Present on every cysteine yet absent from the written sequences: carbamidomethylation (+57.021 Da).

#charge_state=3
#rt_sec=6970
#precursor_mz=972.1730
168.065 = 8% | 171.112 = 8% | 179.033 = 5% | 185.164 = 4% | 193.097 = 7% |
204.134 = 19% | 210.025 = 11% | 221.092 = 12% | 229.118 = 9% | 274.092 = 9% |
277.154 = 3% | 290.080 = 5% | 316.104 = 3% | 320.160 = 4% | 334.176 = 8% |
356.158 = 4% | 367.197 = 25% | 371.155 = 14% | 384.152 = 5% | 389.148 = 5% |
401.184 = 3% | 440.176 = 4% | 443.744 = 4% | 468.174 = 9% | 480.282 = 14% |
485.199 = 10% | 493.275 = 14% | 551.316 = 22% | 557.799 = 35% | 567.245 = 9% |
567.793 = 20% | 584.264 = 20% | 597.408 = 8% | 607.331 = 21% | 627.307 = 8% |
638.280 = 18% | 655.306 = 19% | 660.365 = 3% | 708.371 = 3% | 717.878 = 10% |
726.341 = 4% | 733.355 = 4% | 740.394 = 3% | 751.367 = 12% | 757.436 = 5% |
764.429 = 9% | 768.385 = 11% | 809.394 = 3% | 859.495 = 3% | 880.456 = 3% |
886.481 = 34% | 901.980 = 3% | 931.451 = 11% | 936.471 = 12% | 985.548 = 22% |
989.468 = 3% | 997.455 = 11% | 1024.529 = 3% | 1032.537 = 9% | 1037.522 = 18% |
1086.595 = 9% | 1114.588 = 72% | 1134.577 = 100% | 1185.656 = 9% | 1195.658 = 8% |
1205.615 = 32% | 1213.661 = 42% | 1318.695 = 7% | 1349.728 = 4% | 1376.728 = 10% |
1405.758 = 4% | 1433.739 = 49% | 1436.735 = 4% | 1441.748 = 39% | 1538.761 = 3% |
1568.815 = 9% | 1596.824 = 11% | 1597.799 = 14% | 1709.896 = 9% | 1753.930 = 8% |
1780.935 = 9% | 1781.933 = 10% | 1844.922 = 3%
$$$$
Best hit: RLLTLCEVEVYGYLAPTGDNVALYGK [99%]
Mods: only the fixed ones | Theoretical neutral mass: 2913.4946 Da | Precursor error: +0.9 ppm | Bond coverage: 18 of 25 | Neutral mass: 2913.497 Da
Matched peaks:
m/z 171.112: internal VA
m/z 193.097: internal YG-CO
m/z 204.134: y2
m/z 221.092: internal YG
m/z 229.118: internal EV
m/z 277.154: internal YL
m/z 290.080: internal CE
m/z 320.160: internal VYG
m/z 334.176: internal GYL
m/z 367.197: y3
m/z 371.155: internal PTGD
m/z 384.152: internal YGY
m/z 389.148: internal CEV
m/z 443.744: b7²⁺
m/z 480.282: y4
m/z 485.199: internal PTGDN
m/z 493.275: b8²⁺
m/z 551.316: y5
m/z 557.799: b9²⁺
m/z 567.793: y11²⁺
m/z 584.264: internal PTGDNV
m/z 597.408: b5
m/z 607.331: b10²⁺
m/z 708.371: b12-H2O²⁺
m/z 757.436: b6
m/z 764.429: y7
m/z 886.481: b7
m/z 936.471: y9
m/z 985.548: b8
m/z 1037.522: y10
m/z 1086.595: a9
m/z 1114.588: b9
m/z 1134.577: y11
m/z 1185.656: a10
m/z 1195.658: b10-H2O
m/z 1205.615: y12
m/z 1213.661: b10
m/z 1318.695: y13
m/z 1376.728: b11
m/z 1405.758: a12
m/z 1433.739: b12
m/z 1568.815: a13
m/z 1596.824: b13
m/z 1709.896: b14
m/z 1780.935: b15
m/z 1781.933: b15 iso1

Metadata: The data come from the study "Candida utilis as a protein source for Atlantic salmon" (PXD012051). Origin (species): Salmo salar. Conditions of this sample: material: blood plasma. The protein sample was treated with trypsin for digestion. Data acquired on Q Exactive.